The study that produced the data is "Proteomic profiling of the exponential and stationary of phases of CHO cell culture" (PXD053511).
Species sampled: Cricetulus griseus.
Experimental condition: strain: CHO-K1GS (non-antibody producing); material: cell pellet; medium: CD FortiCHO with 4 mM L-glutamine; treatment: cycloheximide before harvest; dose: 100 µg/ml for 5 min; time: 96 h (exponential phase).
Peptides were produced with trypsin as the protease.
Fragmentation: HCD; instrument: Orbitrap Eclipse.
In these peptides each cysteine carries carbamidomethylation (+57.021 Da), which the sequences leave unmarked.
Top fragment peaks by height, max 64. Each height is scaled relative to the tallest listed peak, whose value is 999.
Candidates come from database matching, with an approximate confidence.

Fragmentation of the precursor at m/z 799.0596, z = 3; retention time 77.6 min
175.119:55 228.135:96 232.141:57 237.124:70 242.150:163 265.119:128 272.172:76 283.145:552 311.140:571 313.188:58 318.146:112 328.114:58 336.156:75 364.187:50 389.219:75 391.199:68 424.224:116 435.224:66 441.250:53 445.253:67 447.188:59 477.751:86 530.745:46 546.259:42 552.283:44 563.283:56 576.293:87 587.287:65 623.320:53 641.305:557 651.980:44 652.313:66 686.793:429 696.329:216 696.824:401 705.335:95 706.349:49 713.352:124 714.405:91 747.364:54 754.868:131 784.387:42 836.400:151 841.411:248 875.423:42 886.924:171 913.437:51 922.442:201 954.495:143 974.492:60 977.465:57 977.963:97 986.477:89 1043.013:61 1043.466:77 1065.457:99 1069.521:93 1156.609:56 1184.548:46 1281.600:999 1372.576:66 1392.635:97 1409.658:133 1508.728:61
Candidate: YFLQATYVQPDDIGAHMNVGR
Match probability: 99%
Other possibilities: none found
Modified residues: none
Theoretical neutral mass: 2394.1427 Da
Error: +6.0 ppm
Explained intensity: 82%
Backbone bonds with an ion: 18 of 20
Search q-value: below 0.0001
Order taken from the database: Y1-F2, N18-V19
Peak identities:
1281.60 y12
311.14 b2
641.31 y12 2+
283.15 a2
696.82 y13-NH3 2+
841.41 y8
696.33 y6-NH3
922.44 y17 2+
886.92 y16 2+
242.15 internal LQ
836.40 y15 2+
954.50 y9
1409.66 y13
754.87 y14 2+
265.12 internal TY
713.35 y6
424.22 b3
318.15 internal ATY-H2O
1392.64 y13-NH3
977.96 y18-NH3 2+
228.14 internal VQ
705.34 y13 2+
1069.52 y10
986.48 y18 2+
576.29 y5
477.75 y9 2+
336.16 internal ATY
389.22 internal FLQ
237.12 internal TY-CO
391.20 internal YVQ
445.25 y4
435.22 internal ATYV
1508.73 y14
1043.01 y19 2+
328.11 internal PDD
313.19 internal LQA
977.47 y18-H2O 2+
232.14 y2
175.12 y1
623.32 b5
913.44 y17-H2O 2+
364.19 internal TYV
1184.55 y11
552.28 b4
784.39 y7